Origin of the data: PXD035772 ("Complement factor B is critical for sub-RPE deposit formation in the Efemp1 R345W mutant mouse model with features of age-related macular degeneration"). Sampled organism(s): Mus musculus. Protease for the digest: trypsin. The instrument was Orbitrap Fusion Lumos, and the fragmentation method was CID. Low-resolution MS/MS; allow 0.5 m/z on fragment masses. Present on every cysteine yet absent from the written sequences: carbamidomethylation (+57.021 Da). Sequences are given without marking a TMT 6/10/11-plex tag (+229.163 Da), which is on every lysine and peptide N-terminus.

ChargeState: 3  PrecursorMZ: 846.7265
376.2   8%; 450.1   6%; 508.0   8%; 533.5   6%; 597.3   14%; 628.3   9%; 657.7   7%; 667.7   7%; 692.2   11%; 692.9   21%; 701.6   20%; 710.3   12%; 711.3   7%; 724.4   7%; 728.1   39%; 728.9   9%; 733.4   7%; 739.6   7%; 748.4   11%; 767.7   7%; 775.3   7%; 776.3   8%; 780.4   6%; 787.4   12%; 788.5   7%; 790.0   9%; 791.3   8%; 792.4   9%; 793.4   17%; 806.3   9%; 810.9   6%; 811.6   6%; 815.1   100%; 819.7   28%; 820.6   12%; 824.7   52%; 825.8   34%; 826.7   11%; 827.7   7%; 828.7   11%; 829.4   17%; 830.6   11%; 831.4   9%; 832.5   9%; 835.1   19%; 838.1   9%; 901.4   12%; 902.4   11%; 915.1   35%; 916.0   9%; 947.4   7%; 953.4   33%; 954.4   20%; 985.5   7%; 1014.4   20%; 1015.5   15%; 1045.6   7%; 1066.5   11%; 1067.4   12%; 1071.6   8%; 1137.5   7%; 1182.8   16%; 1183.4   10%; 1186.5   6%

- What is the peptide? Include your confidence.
  YCAYNIGDQSAINELM[Oxidation]QM[Oxidation]R, 0.99

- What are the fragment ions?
  728.1 [b11-H2O^2]; 915.1 [b14^2]; 953.4 [y7]; 954.4 [y7 13C]; 701.6 [b10^2]; 1014.4 [b6]; 793.4 [b12^2]; 1182.8 [b18^2]; 1015.5 [b6 13C]; 597.3 [y4]; 710.3 [y5]; 901.4 [b5]; 787.4 [b4]; 1066.5 [y8]; 1071.6 [b7]; 788.5 [b4 13C]; 657.7 [b9^2]; 711.3 [y5 13C]; 1137.5 [y9]; 450.1 [y3]; 1186.5 [b8]

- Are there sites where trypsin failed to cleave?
  No missed cleavages.